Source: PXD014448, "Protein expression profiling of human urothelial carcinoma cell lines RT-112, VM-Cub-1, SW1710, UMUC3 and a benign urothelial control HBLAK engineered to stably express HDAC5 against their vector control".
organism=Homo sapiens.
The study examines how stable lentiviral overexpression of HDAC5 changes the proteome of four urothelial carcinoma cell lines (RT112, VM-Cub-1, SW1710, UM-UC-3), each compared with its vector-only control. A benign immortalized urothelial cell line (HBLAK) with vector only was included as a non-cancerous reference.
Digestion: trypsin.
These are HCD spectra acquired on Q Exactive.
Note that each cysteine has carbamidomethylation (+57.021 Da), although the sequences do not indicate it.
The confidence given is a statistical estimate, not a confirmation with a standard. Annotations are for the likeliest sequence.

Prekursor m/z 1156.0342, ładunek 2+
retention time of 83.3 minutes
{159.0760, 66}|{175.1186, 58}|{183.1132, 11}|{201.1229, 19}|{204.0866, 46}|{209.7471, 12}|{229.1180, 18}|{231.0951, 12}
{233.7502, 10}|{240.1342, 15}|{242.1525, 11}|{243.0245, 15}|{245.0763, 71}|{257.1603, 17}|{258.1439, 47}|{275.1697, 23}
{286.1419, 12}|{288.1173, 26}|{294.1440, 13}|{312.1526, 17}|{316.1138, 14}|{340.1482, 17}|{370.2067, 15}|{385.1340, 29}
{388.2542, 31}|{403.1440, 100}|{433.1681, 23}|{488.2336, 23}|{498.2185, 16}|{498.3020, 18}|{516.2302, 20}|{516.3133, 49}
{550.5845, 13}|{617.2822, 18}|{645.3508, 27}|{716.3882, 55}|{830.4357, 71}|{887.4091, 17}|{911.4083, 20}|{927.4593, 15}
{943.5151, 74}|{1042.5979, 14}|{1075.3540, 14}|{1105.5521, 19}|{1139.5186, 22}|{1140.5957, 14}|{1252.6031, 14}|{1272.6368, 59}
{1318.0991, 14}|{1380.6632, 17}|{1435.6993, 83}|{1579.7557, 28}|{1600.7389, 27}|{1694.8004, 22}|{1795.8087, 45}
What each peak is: 275.1697 = y2, 388.2542 = y3, 516.3133 = y4, 645.3508 = y5, 716.3882 = y6, 830.4357 = y7, 943.5151 = y8, 1042.5979 = y9, 1272.6368 = y11, 1435.6993 = y12, 1579.7557 = y14, 1694.8004 = y15, 1795.8087 = y16, 159.0760 = b2, 288.1173 = b3, 403.1440 = b4, 516.2302 = b5, 617.2822 = b6, 257.1603 = y2-H2O, 258.1439 = y2-NH3, 498.3020 = y4-H2O, 1140.5957 = y10-NH3, 385.1340 = b4-H2O, 498.2185 = b5-H2O, 488.2336 = a5, 201.1229 = int DL-CO, 229.1180 = int DL, 245.0763 = int ED, 316.1138 = int AED, 370.2067 = int QLQ
Interpretation: SAEDLTDGSYDDVLNAEQLQK
Assignment confidence: almost certain, 99%
Elemental formula: C96H151N25O41; Calculated mass: 2310.0499 Da; Precursor error: +1.7 ppm; Share of listed intensity explained: 71%; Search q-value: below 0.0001